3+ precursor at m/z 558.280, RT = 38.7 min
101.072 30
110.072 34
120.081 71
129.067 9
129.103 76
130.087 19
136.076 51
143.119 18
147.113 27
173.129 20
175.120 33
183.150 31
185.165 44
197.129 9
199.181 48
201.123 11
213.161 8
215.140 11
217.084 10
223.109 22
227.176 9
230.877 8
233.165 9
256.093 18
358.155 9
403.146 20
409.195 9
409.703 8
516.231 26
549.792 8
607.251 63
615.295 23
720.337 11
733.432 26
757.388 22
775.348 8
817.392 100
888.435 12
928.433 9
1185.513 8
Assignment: LVDSAEIQPIGNC(+57.02)EK
Confidence in the match: 0.90
Molecular formula: C70H117N19O26S
Calculated monoisotopic mass: 1671.8138 Da
Matched intensity: 44%
Cleavages seen: 6 of 14
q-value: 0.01
Taxon: Homo sapiens
Residues whose order the peaks leave open: L1-V2, D3-E6, I7-Q8, G11-E14
Peak annotations: y7 at 817.392 | y1-H2O at 129.103 | y5 at 607.251 | a2 at 185.165 | immonium Q at 101.072 | y1 at 147.113 | b6 at 615.295 | int DSAE at 403.146 | y1-NH3 at 130.087 | y6 at 720.337 | y7++ at 409.195 | y8-NH3 at 928.433 | b2 at 213.161

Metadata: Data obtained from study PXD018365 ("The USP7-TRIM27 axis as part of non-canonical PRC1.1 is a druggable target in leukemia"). The origin of the sample is Homo sapiens. The study examines how the deubiquitinase USP7 and TRIM27 contribute to the non-canonical PRC1.1 Polycomb complex in leukemia cells. GFP-tagged Polycomb subunits or USP7 were pulled down from K562 nuclear extracts, and interactors were quantified label-free. Pull-downs compared USP7 inhibitor (P22077) treatment with DMSO vehicle. Experimental condition: strain: K562; genotype: expressing GFP-RING1B; treatment: vehicle (DMSO); extract: GFP-Trap pull-down. Digest: trypsin. Spectra from Q Exactive, fragmentation method HCD.